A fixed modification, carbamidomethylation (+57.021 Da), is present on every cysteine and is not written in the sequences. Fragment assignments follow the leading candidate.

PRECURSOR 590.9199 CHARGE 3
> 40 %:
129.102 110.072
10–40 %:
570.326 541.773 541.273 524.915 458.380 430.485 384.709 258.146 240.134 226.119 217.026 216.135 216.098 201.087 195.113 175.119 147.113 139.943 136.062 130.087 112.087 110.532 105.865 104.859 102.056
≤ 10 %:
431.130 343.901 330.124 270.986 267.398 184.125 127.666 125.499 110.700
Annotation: none
Best candidate: unknown

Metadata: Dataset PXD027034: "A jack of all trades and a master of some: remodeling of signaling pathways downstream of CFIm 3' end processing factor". This sample is of Homo sapiens origin. Sample details: material: cultured cells (cell line). Mass spectrometer: Q Exactive HF.